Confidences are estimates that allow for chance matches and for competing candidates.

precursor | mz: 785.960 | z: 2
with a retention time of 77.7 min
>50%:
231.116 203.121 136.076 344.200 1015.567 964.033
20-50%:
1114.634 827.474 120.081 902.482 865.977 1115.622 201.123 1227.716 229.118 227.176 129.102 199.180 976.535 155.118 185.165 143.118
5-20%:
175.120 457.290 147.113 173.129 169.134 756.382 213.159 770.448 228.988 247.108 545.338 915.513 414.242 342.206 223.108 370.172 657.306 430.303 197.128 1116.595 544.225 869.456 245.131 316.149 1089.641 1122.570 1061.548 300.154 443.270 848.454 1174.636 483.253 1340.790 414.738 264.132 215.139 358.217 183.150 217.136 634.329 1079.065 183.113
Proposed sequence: VMIIVLDEIDALVK
Confidence: 99%
Modifications: none
Peak assignments:
129.102  y1-H2O
147.113  y1
203.121  a2
231.116  b2
300.154  int. IDA
344.200  b3
358.217  int. MII
430.303  y4
902.482  y8
1015.567  y9
1114.634  y10
1227.716  y11

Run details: Recorded for this sample: organism: Metallosphaera javensis; material: whole cells; treatment: none (host monoculture). Proteins were subjected to digestion with trypsin. Fragmentation by HCD; spectra measured on Orbitrap Exploris 480.